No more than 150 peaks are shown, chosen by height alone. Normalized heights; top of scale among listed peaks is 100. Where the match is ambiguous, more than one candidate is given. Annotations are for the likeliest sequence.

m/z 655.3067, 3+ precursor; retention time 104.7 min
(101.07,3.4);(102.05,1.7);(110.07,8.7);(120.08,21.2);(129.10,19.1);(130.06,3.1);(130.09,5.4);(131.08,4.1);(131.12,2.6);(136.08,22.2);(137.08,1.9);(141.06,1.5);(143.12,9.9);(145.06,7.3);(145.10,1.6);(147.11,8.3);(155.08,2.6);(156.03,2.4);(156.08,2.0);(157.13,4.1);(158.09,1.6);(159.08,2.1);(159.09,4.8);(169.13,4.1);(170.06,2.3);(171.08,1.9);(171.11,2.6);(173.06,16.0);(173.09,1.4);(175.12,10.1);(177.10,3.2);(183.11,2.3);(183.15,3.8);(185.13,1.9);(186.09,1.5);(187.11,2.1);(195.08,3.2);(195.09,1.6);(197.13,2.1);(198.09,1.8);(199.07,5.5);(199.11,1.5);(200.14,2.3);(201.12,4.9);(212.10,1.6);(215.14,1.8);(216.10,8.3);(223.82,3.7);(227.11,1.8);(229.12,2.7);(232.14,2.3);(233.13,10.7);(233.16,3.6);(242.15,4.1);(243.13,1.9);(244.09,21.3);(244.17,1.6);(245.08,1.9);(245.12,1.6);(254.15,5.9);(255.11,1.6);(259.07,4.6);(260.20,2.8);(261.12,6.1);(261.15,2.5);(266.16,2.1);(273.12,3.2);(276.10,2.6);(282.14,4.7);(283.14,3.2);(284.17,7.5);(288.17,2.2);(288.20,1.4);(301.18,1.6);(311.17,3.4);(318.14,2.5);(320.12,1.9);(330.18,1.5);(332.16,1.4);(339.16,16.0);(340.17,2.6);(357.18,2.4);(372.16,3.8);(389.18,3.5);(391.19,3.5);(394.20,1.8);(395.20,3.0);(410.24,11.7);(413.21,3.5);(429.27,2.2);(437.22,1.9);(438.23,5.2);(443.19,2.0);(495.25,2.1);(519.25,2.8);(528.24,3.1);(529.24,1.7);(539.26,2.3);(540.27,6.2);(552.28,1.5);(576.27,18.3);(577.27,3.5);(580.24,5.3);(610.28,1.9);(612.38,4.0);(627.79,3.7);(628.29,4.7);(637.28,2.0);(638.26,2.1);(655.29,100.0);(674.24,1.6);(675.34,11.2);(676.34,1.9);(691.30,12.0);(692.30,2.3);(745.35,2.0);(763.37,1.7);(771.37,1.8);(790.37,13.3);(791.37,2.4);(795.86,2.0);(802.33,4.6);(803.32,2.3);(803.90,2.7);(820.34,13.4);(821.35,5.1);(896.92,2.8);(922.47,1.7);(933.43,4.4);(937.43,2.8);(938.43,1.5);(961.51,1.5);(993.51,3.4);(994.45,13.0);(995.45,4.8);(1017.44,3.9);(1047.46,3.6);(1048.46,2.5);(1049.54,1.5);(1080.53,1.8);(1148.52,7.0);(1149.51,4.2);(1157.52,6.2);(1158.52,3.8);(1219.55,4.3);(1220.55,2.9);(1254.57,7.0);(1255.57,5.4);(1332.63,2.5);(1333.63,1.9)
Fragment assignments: 101.07 [immonium Q]; 102.05 [immonium E]; 110.07 [immonium H]; 129.10 [y(1)-H2O]; 130.09 [y(1)-NH3]; 136.08 [immonium Y]; 137.08 [immonium Y M+1]; 145.06 [a(2)]; 147.11 [y(1)]; 173.06 [b(2)]; 216.10 [a(3)]; 242.15 [internal GAL]; 244.09 [b(3)]; 266.16 [y(2)-H2O]; 284.17 [y(2)]; 332.16 [internal M[+15.9949]LA]; 339.16 [b(4)-H2O]; 340.17 [b(4)-H2O M+1]; 357.18 [b(4)]; 389.18 [internal LQM[+15.9949]]; 395.20 [y(3)-H2O]; 413.21 [y(3)]; 528.24 [y(4)]; 529.24 [y(4) M+1]; 610.28 [y(10) 2+]; 691.30 [y(5)]; 692.30 [y(5) M+1]; 745.35 [b(7)]; 795.86 [y(13)-NH3 2+]; 802.33 [y(6)-H2O]; 803.32 [y(6)-NH3]; 820.34 [y(6)]; 821.35 [y(6) M+1]; 933.43 [y(7)]; 1047.46 [y(8)]; 1048.46 [y(8) M+1]; 1148.52 [y(9)]; 1149.51 [y(9) M+1]; 1219.55 [y(10)]; 1220.55 [y(10) M+1]; 1332.63 [y(11)]; 1333.63 [y(11) M+1]
Best hit: DGALQM[+15.9949]LATNIEYDEHK [very high]
Calculated monoisotopic mass: 1962.8993 Da | Error: -0.5 ppm | Intensity explained: 34% | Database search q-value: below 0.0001 | Observed mass: 1962.898 Da | Residues the ladder does not order: D1-G2, Q5-M6

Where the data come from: The sample: organism: Arabidopsis thaliana; strain: Col-0; material: purified chloroplasts from rosette leaves; time: about 9 weeks after sowing; medium: potting mix, short day (10 h light); extract: PreOmics iST lysis, S-trap tryptic digest. Digestion protease: trypsin. How were the spectra acquired? On Q Exactive HF, using HCD.